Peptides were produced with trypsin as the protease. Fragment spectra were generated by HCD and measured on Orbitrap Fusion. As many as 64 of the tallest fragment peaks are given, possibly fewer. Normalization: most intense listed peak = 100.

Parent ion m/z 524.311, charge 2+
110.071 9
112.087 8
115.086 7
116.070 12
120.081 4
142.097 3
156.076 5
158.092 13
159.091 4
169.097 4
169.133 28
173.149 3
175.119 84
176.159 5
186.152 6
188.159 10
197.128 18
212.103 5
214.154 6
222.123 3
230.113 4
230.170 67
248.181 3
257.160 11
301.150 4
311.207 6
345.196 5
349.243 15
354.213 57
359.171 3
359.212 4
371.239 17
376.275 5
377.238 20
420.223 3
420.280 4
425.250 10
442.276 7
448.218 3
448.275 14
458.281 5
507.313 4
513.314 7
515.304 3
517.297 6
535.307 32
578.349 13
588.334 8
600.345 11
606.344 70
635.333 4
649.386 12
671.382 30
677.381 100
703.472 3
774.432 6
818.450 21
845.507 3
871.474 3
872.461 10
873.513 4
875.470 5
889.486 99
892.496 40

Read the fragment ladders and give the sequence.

Precursor record: m/z 524.311 | charge 2+ | neutral mass 1046.607 Da.

y series, reading in from the C-terminus, initial value water plus a proton (19.018):
y1 175.119: +156.101 = R
y3 371.239: +196.120 = a gap (could be P + V, in either order)
y4 442.276: +71.037 = A
y5 513.314: +71.038 = A
y6 600.345: +87.031 = S
y7 671.382: +71.037 = A
The whole peptide (MH+) lies 376.23 above the last y ion, matching F with the terminal +229.16

With a proton (1.007) as the starting point, the b ladder from the N-terminus reads:
b1 377.238: +376.231 = F with the terminal +229.16
b2 448.275: +71.037 = A
b3 535.307: +87.032 = S
b4 606.344: +71.037 = A
b5 677.381: +71.037 = A
b6 774.432: +97.051 = P
Remaining mass between the last b ion and MH+ - H2O: 255.17 = a gap (could be R + V, in either order)

Given the precursor mass, the b ion at 774.432 and the y ion at 175.119 break bonds that are 99.07 apart: V

It matches [+229.1629]-FASAAPVR, which is 1046.608 Da by calculation.

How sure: 99%
Explained peaks: 175.119 (y1 +R), 371.239 (y3 +PV), 442.276 (y4 +A), 513.314 (y5 +A), 257.160 (y5^2+), 600.345 (y6 +S), 671.382 (y7 +A), 377.238 (b1 +[+229.1629]-F), 448.275 (b2 +A), 535.307 (b3 +S), 606.344 (b4 +A), 677.381 (b5 +A), 774.432 (b6 +P), 158.092 (y1-NH3), 354.213 (y3-NH3), 425.250 (y4-NH3), 517.297 (b3-H2O), 588.334 (b4-H2O), 349.243 (a1), 420.280 (a2), 507.313 (a3), 578.349 (a4), 649.386 (a5), 515.304 (parent-H2O^2+), 169.097 (int(AP)), 169.133 (int(PV-CO)), 197.128 (int(PV)), 212.103 (int(ASA-H2O)), 230.113 (int(ASA)), 301.150 (int(ASAA)), 112.087 (imm R-NH3), 120.081 (imm F), 230.170 (cleaved tag)